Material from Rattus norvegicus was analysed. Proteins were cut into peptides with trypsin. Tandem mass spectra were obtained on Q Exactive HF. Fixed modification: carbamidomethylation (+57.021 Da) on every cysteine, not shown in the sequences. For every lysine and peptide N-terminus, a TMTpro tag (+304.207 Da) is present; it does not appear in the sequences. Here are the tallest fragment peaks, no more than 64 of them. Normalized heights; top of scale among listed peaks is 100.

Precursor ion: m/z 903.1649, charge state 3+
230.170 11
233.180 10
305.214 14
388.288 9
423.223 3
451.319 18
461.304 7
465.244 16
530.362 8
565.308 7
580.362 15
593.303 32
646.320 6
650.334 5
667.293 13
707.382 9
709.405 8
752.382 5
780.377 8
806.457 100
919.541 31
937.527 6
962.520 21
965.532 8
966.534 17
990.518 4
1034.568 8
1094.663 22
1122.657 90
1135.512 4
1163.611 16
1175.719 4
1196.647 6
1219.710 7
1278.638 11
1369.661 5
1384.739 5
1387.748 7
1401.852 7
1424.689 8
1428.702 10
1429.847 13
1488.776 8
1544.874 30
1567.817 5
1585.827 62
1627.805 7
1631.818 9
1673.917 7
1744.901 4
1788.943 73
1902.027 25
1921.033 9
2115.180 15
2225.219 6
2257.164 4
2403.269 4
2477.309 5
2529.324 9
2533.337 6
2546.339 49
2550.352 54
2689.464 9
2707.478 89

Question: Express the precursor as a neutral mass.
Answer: Neutral mass: 2706.473 Da; formula: (m/z − 1.00728) × 3.

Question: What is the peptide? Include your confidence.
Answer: {"CQPKPPIDEDLPEEK": "confident, 99%"}

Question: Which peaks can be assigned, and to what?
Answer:
m/z 451.32: y1
m/z 580.36: y2
m/z 709.41: y3
m/z 806.46: y4
m/z 919.54: y5
m/z 1034.57: y6
m/z 1163.61: y7
m/z 1278.64: y8
m/z 1488.78: y10
m/z 1585.83: y11
m/z 2115.18: y13
m/z 465.24: b1
m/z 593.30: b2
m/z 1122.66: b4
m/z 1219.71: b5
m/z 1429.85: b7
m/z 1544.87: b8
m/z 1673.92: b9
m/z 1788.94: b10
m/z 1902.03: b11
m/z 2257.16: b14
m/z 1567.82: y11-H2O
m/z 2225.22: y14-H2O
m/z 565.31: a2
m/z 1094.66: a4
m/z 1401.85: a7
m/z 2707.48: precursor
m/z 423.22: int. PPID
m/z 530.36: int. PK
m/z 667.29: int. PPIDED
m/z 305.21: tag ion

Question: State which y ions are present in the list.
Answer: y1, y2, y3, y4, y5, y6, y7, y8, y10, y11 and y13.

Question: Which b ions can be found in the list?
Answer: b1, b2, b4, b5, b7, b8, b9, b10, b11 and b14.

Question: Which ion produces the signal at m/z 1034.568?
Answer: The identity of the m/z 1034.568 peak is y6: the last 6 residues (DLPEEK), charge 1+.